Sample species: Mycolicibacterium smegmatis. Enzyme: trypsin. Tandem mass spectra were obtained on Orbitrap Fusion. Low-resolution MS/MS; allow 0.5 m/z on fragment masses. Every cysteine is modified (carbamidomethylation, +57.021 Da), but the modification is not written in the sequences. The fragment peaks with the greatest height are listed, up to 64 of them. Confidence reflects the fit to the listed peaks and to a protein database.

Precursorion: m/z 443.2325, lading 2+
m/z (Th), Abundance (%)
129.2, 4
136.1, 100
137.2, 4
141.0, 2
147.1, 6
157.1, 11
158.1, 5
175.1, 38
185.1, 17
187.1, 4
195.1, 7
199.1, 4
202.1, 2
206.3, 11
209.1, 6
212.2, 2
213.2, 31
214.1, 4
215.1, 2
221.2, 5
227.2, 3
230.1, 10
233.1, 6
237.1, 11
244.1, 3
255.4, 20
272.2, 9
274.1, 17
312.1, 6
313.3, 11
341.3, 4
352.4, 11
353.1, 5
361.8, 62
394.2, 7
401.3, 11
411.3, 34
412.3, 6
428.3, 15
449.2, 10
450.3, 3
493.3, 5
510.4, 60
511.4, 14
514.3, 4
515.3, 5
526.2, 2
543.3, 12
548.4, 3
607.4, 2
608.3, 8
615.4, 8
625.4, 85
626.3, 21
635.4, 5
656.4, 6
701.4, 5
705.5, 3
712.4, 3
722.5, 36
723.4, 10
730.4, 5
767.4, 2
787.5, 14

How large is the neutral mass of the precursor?
M = (m/z − 1.00728) × 2 = 884.450 Da.

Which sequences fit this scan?
YPDVHVR
Assignment confidence: 0.99
Also possible: -

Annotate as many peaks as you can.
157.1 [y1-H2O+], 175.1 [y1+], 233.1 [a2+], 274.1 [y2+], 313.3 [y5++], 361.8 [y6++], 394.2 [y3-NH3+], 411.3 [y3+], 412.3 [y3+ isotope], 493.3 [y4-NH3+], 510.4 [y4+], 511.4 [y4+ isotope], 607.4 [y5-H2O+], 608.3 [y5-NH3+], 625.4 [y5+], 626.3 [y5+ isotope], 722.5 [y6+], 723.4 [y6+ isotope]

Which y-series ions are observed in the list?
y1, y2, y3, y4, y5 and y6.

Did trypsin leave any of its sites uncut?
Missed sites: 0.

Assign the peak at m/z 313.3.
m/z 313.3: y5++, the last 5 residues (DVHVR), charge 2+.

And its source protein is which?
UspA domain protein (MSMEI_3854, I7G3Z3), residues 233 to 239; it is shared, with other genes numbering 1.